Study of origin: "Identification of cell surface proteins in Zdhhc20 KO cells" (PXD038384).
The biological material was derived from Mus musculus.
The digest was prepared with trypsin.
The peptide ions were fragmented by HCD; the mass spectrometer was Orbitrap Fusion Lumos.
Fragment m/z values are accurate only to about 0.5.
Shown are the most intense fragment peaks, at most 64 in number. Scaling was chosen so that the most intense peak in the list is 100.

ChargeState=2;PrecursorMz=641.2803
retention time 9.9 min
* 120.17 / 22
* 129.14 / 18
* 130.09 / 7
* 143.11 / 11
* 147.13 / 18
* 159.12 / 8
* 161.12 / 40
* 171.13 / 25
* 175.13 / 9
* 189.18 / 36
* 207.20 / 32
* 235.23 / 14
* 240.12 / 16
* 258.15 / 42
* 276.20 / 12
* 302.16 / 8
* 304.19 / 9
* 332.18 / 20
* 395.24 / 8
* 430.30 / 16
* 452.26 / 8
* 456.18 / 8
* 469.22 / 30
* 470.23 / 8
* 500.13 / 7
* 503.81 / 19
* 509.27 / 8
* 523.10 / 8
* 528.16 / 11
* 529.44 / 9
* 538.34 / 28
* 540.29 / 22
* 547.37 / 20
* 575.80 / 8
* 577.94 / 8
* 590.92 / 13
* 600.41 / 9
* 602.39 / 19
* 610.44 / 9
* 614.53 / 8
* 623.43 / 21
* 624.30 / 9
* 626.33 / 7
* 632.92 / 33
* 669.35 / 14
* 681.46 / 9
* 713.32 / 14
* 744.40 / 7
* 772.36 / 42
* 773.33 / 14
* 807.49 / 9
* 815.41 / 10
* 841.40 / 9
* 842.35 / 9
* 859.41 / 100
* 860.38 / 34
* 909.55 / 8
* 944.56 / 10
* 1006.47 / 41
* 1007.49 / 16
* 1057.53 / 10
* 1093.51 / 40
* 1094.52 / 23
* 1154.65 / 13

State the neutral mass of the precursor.
It is 1280.546 Da, since (m/z − 1.00728) × 2 gives that value.

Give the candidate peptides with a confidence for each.
TSSFSCEAHNAK
Estimated probability: 99%

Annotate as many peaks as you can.
147.13 is y1 | 332.18 is y3 | 469.22 is y4 | 540.29 is y5 | 669.35 is y6 | 772.36 is y7 | 859.41 is y8 | 430.30 is y8(2+) | 1006.47 is y9 | 503.81 is y9(2+) | 1093.51 is y10 | 547.37 is y10(2+) | 590.92 is y11(2+) | 189.18 is b2 | 276.20 is b3 | 129.14 is y1-H2O | 452.26 is y4-NH3 | 841.40 is y8-H2O | 171.13 is b2-H2O | 258.15 is b3-H2O | 161.12 is a2 | 395.24 is a4 | 120.17 is imm. F | 470.23 is y4 isotope | 773.33 is y7 isotope | 860.38 is y8 isotope | 1007.49 is y9 isotope | 1094.52 is y10 isotope

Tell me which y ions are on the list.
y1, y3, y4, y5, y6, y7, y8, y9, y10 and y11.

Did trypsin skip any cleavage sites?
Zero.

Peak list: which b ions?
b2 and b3.

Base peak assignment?
m/z: 859.41 | Ion: y8 | Description: the last 8 residues (SCEAHNAK), charge 1+